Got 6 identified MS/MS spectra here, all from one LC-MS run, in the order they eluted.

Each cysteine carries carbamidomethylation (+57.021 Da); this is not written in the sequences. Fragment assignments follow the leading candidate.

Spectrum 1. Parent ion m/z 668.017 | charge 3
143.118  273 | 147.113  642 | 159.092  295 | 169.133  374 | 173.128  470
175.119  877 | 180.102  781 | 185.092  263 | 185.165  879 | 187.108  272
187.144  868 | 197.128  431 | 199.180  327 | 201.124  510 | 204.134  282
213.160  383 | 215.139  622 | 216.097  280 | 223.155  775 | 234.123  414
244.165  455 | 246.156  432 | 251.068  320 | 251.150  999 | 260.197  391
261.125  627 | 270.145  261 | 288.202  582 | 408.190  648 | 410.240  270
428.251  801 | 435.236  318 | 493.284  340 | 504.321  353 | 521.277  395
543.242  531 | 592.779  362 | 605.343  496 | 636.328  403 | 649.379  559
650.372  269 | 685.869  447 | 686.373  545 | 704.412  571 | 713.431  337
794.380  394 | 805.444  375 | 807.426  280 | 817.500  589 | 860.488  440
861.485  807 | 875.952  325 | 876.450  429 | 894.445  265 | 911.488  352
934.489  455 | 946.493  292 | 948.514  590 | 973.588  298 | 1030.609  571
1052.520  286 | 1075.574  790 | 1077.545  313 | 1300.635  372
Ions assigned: 175.119 -> y1 +R, 435.236 -> y3 +PY, 605.343 -> y5 +AV, 704.412 -> y6 +V, 817.500 -> y7 +I, 973.588 -> y9 +GV, 1030.609 -> y10 +G, 875.952 -> y16++, 251.150 -> b2 +HL, 543.242 -> b10++, 592.779 -> b11++ +V, 223.155 -> a2, 876.450 -> y16++ iso1
ID: HLFTYGDHGGVIVAVPYR with an M+1 precursor
Match probability: 99%
Theoretical neutral mass: 2000.0268 Da
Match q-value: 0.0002
Stretches of unproven order: H1-L2, F3-H8, A14-V15, P16-Y17

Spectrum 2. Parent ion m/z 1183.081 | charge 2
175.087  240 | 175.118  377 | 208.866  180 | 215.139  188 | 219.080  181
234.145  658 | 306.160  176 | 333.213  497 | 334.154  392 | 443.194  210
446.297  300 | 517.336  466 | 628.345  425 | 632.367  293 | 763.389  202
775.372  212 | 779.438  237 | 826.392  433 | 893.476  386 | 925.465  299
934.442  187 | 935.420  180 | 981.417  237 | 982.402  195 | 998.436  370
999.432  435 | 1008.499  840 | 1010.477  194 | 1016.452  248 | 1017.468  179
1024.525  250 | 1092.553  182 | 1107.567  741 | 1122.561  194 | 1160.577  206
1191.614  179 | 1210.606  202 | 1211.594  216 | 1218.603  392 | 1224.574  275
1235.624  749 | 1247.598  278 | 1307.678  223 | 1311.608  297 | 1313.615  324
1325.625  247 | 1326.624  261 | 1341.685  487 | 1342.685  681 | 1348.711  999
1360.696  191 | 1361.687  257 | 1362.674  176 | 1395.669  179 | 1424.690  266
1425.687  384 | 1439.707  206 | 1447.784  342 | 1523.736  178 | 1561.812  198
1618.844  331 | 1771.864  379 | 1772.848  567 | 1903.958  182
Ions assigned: 234.145 -> y2 +SK, 333.213 -> y3 +V, 446.297 -> y4 +L, 517.336 -> y5 +A, 632.367 -> y6 +D, 779.438 -> y7 +F, 893.476 -> y8 +N, 1008.499 -> y9 +D, 1107.567 -> y10 +V, 1235.624 -> y11 +Q, 1348.711 -> y12 +L, 1447.784 -> y13 +V, 1561.812 -> y14 +N, 1618.844 -> y15 +G, 1903.958 -> y18 +GNN, 1016.452 -> b10, 1218.603 -> y11-NH3, 1017.468 -> y19-NH3++, 443.194 -> b4-H2O, 998.436 -> b10-H2O, 999.432 -> b10-NH3, 215.139 -> a2, 219.080 -> internal AM[Oxidation]
ID: EIAM[Oxidation]GNNGNVLQVDNFDALVSK with an M+1 precursor
Match probability: 99%
Theoretical neutral mass: 2363.1427 Da
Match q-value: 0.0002
Stretches of unproven order: E1-M4, G5-N7, S21-K22

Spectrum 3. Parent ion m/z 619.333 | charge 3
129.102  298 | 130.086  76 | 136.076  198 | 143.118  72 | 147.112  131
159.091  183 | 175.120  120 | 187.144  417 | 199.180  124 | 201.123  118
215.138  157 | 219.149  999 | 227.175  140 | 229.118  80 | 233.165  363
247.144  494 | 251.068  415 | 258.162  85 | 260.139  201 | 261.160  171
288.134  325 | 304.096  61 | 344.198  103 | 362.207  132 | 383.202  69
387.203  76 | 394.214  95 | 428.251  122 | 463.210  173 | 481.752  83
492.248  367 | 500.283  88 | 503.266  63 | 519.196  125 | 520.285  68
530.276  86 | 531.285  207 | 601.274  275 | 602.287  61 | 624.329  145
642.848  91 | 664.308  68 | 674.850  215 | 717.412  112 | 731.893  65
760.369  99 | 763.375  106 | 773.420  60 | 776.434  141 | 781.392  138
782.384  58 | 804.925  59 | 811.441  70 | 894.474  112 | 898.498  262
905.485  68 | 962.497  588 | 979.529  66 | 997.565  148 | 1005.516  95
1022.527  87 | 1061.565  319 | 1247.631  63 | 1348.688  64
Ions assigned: 147.112 -> y1 +K, 492.248 -> y4 +PM[Oxidation]T, 776.434 -> y7 +GVK, 962.497 -> y9 +GE, 481.752 -> y9++, 1061.565 -> y10 +V, 531.285 -> y10++, 624.329 -> y11++ +W, 1348.688 -> y12 +T, 674.850 -> y12++, 804.925 -> y14++ +FI, 247.144 -> b2 +FV, 394.214 -> b3 +F, 129.102 -> y1-H2O, 130.086 -> y1-NH3, 428.251 -> y4-CH4SO, 898.498 -> y9-CH4SO, 997.565 -> y10-CH4SO, 642.848 -> y12-CH4SO++, 219.149 -> a2, 187.144 -> internal IT-CO, 215.138 -> internal IT, 233.165 -> internal FI-CO, 260.139 -> internal TW-CO, 261.160 -> internal FI, 288.134 -> internal TW, 344.198 -> internal FIT-H2O, 362.207 -> internal FIT, 387.203 -> internal TWV, 500.283 -> internal ITWV, 159.091 -> imm(W)
ID: FVFITWVGEGVKPM[Oxidation]TK with an M+1 precursor
Match probability: 95%
Other possibilities: FVFITWVGEGVKP[Oxidation]MTK with an M+1 precursor [5%]
Localization is not certain.
Theoretical neutral mass: 1853.9750 Da
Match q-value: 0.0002
Stretches of unproven order: F1-V2, G8-E9, G10-K12, P13-T15

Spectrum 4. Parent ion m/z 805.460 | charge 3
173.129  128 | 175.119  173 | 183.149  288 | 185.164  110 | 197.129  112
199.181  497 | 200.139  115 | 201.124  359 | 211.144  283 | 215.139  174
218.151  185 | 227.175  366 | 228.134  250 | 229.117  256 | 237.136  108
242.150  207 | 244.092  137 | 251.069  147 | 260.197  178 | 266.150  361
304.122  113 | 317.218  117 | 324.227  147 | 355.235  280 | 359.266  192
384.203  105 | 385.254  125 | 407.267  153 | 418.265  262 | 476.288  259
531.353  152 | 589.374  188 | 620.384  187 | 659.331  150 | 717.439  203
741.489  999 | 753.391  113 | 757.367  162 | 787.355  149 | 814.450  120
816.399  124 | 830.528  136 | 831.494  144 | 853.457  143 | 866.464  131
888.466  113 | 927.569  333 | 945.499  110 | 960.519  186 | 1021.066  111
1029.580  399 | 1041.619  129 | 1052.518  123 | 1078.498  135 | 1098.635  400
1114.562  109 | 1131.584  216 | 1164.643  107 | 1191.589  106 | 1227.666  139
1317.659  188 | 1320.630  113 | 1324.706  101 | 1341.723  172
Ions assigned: 218.151 -> y2 +AK, 317.218 -> y3 +V, 418.265 -> y4 +T, 531.353 -> y5 +L, 741.489 -> y7 +PL, 927.569 -> y8 +W, 1041.619 -> y9 +N, 1098.635 -> y10 +G, 1227.666 -> y11 +E, 1341.723 -> y12 +N, 1029.580 -> y19++, 227.175 -> b2 +LL, 355.235 -> b3 +Q, 620.384 -> b6 +PPA, 717.439 -> b7 +P, 830.528 -> b8 +I, 200.139 -> y2-H2O, 201.124 -> y2-NH3, 1324.706 -> y12-NH3, 1021.066 -> y19-NH3++, 199.181 -> a2, 183.149 -> internal PI-CO, 197.129 -> internal LT-H2O, 211.144 -> internal PI, 215.139 -> internal LT, 242.150 -> internal LQ, 244.092 -> internal NE, 266.150 -> internal PPA, 324.227 -> internal PIL, 476.288 -> internal PPAPI, 589.374 -> internal PPAPIL
ID: LLQPPAPILQNEGNWPLLTVAK with an M+2 precursor
Match probability: 99%
Theoretical neutral mass: 2411.3577 Da
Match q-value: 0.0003
Stretches of unproven order: P4-A6, L9-Q10, P16-L17, A21-K22

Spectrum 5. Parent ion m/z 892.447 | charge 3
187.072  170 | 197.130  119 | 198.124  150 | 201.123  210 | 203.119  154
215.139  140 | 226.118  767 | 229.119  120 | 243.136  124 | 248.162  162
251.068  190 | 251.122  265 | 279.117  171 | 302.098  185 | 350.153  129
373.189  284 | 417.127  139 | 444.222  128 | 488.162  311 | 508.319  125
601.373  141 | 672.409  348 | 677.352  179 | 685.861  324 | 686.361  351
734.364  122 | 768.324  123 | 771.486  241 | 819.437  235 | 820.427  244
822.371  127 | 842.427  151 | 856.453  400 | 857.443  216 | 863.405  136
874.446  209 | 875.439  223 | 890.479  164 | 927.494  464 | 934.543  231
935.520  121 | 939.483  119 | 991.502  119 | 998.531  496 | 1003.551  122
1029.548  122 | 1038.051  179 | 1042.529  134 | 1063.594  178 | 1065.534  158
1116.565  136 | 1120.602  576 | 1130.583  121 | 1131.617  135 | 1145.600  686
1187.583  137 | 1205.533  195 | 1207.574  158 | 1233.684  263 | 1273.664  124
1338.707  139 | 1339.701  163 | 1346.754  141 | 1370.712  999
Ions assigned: 601.373 -> y5, 672.409 -> y6 +A, 771.486 -> y7 +V, 934.543 -> y8 +Y, 1063.594 -> y9 +E, 1120.602 -> y10 +G, 1233.684 -> y11 +L, 1346.754 -> y12 +L, 1038.051 -> y19++, 187.072 -> b2 +DA, 302.098 -> b3 +D, 417.127 -> b4 +D, 488.162 -> b5 +A, 1029.548 -> y19-NH3++
ID: DADDAIADLN[Deamidated]GKELLGEYVALELAR
Match probability: 85%
Theoretical neutral mass: 2674.3338 Da
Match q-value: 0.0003
Stretches of unproven order: D1-A2, A7-E13, L21-R25
Another precursor seems to contribute: FMAATYTFTNGVPQFAASNFFLTK [z=3] - 248.162 -> y2, 279.117 -> b2, 350.153 -> b3, 856.453 -> y7, 927.494 -> y8, 998.531 -> y9, 1145.600 -> y10, 1205.533 -> b11, 1273.664 -> y11, 1370.712 -> y12

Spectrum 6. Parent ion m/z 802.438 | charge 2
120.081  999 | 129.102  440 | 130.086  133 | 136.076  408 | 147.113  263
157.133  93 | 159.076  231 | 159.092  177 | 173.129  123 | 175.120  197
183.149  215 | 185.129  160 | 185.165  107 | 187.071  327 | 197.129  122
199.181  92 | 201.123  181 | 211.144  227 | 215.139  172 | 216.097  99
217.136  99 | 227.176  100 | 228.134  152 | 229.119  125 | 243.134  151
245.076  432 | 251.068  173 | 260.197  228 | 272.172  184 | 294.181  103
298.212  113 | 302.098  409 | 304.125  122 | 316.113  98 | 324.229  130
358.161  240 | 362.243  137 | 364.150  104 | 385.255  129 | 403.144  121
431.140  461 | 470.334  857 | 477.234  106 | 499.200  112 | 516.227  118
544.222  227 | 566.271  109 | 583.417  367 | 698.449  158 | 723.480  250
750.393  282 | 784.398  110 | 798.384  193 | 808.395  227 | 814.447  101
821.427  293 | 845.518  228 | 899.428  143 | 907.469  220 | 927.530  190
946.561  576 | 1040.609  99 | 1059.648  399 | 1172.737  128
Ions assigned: 147.113 -> y1 +K, 260.197 -> y2 +L, 470.334 -> y4 +PI, 583.417 -> y5 +L, 698.449 -> y6 +D, 845.518 -> y7 +F, 946.561 -> y8 +T, 1059.648 -> y9 +L, 1172.737 -> y10 +L, 187.071 -> b2 +DA, 302.098 -> b3 +D, 431.140 -> b4 +E, 544.222 -> b5 +L, 129.102 -> y1-H2O, 130.086 -> y1-NH3, 159.076 -> a2, 403.144 -> a4, 516.227 -> a5, 183.149 -> internal LP-CO, 197.129 -> internal LT-H2O, 199.181 -> internal LL-CO, 201.123 -> internal DL-CO, 211.144 -> internal LP, 215.139 -> internal LT, 227.176 -> internal LL, 229.119 -> internal DL, 243.134 -> internal EL, 245.076 -> internal DE, 316.113 -> internal ADE, 324.229 -> internal LPI, 358.161 -> internal DEL, 364.150 -> internal TFD, 477.234 -> internal LTFD, 120.081 -> imm(F)
ID: DADELLTFDLPILK with an M+1 precursor
Match probability: 99%
Theoretical neutral mass: 1601.8552 Da
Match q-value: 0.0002
Stretches of unproven order: D1-A2, P11-I12

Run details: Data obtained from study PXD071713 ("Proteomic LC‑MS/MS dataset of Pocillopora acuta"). The sample analysed here came from Pocillopora acuta. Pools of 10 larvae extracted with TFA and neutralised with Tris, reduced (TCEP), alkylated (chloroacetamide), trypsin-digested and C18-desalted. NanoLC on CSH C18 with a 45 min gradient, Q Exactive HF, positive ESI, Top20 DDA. Experimental condition: material: whole larvae (pool of 10); time: stage 4 settler. The digestion used trypsin. For these measurements the instrument was Q Exactive HF and fragmentation was done by HCD.